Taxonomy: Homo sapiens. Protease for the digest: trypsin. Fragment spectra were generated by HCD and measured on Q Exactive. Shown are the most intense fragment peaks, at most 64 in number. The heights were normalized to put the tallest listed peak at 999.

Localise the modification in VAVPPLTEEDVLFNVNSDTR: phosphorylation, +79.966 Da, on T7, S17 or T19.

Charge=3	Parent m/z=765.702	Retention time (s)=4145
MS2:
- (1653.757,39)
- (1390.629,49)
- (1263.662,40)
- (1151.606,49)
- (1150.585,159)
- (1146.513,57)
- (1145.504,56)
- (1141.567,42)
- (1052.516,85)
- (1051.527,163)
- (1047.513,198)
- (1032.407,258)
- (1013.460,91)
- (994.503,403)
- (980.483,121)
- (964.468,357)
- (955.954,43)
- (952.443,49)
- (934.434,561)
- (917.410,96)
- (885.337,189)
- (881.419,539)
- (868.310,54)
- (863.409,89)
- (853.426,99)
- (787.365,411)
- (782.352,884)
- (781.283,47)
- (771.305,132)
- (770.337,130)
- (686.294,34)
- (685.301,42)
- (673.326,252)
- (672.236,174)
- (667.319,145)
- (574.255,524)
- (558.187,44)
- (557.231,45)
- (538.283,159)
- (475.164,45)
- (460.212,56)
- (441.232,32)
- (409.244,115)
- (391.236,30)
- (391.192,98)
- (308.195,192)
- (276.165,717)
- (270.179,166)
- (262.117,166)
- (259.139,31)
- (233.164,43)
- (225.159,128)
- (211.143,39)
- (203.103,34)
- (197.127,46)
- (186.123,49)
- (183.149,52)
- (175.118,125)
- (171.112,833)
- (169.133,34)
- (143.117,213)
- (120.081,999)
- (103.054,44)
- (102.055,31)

Position of the modification: S17. Written out: VAVPPLTEEDVLFNVNS[Phospho]DTR. A fit to y2 at 276.165 and y3 at 391.192 is obtained with S17 and not with T19. Ion evidence (y5 at 672.236, y7 at 885.337 and y8 at 1032.407) fits S17, not T7.

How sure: 0.99
Matched peaks: 102.055 (E immonium), 120.081 (F immonium), 143.117 (a2), 169.133 (int. VP-CO), 171.112 (b2), 175.118 (y1), 183.149 (int. PL-CO), 197.127 (int. VP), 211.143 (int. PL), 259.139 (y2-NH3), 262.117 (int. FN), 270.179 (b3), 276.165 (y2), 308.195 (int. PPL), 391.192 (y3), 409.244 (int. PPLT), 441.232 (int. PLTE), 460.212 (y4-H3PO4), 475.164 (int. TEED), 538.283 (int. PPLTE), 558.187 (y4), 574.255 (y5-H3PO4), 672.236 (y5), 673.326 (y6-H3PO4), 685.301 (int. PLTEED), 771.305 (y6), 787.365 (y7-H3PO4), 868.310 (y7-NH3), 885.337 (y7), 934.434 (y8-H3PO4), 964.468 (y17-H3PO4^2), 1013.460 (y17^2), 1032.407 (y8), 1047.513 (y9-H3PO4), 1051.527 (b10), 1145.504 (y9), 1146.513 (y9 isotope), 1150.585 (b11), 1263.662 (b12)